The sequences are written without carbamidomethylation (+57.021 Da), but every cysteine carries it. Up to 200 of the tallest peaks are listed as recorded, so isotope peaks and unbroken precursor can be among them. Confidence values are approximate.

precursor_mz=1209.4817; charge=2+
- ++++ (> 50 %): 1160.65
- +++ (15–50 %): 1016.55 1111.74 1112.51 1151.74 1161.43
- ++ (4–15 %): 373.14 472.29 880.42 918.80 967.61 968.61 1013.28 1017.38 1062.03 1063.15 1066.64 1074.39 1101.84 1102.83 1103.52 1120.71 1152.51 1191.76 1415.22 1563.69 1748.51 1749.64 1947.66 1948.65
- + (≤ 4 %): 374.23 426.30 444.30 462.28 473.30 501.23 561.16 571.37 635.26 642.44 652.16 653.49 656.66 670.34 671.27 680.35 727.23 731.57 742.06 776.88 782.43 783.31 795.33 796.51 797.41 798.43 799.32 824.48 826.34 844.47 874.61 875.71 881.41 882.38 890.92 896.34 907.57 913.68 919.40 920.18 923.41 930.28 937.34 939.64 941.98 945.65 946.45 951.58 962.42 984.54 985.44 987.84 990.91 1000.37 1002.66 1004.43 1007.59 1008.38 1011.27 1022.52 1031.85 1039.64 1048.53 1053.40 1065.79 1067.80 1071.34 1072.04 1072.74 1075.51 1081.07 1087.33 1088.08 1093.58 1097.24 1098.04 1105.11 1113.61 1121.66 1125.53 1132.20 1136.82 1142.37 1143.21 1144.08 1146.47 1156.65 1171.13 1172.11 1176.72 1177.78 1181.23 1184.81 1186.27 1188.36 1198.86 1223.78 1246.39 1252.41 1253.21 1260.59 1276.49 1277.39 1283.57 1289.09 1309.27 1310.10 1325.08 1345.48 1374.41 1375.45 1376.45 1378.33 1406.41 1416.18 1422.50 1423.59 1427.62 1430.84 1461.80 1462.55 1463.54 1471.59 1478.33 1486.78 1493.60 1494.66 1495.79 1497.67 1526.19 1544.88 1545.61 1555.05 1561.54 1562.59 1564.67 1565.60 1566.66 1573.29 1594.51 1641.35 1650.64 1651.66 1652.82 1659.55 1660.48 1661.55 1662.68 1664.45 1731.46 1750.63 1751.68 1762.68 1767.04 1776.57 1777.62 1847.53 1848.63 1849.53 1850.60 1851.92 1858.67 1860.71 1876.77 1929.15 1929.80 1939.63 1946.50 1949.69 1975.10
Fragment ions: 373.14 -> y3, 374.23 -> y3 13C, 472.29 -> y4, 473.30 -> y4 13C, 571.37 -> y5, 652.16 -> b7-H2O, 670.34 -> b7, 967.61 -> y19-H3PO4++, 987.84 -> y18++, 1016.55 -> y19++, 1074.39 -> y10, 1075.51 -> y10 13C, 1160.65 -> p-H3PO4++, 1260.59 -> y12, 1427.62 -> y13, 1563.69 -> b16-H3PO4, 1564.67 -> b16-H3PO4 13C, 1748.51 -> y16, 1749.64 -> b18-H3PO4, 1750.63 -> b18-H3PO4 13C, 1946.50 -> b19, 1947.66 -> b20-H3PO4, 1948.65 -> b20-H3PO4 13C
Candidates, best first:
1. SEAVGPEPGS[Phospho]S[Phospho]GEETSDAVVPEK (0.90)
2. SEAVGPEPGS[Phospho]SGEETS[Phospho]DAVVPEK (0.05)
Elemental formula: C93H150N24O47P2; Theoretical neutral mass: 2416.9560 Da; Matched intensity: 34%; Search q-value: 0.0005; Measured neutral mass: 2416.949 Da; Stretches of unproven order: S1-V4, P6-E7, P8-S10, G12-E13, E14-A18, P21-K23

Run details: Sample species: Mus musculus. Sample details: material: hippocampus; time: 9 months of age; extract: TiO2-enriched phosphopeptides. Proteins were proteolysed with trypsin. Spectra were recorded on LTQ Orbitrap Elite using CID fragmentation. Fragment masses are of low resolution, good to about 0.5 m/z.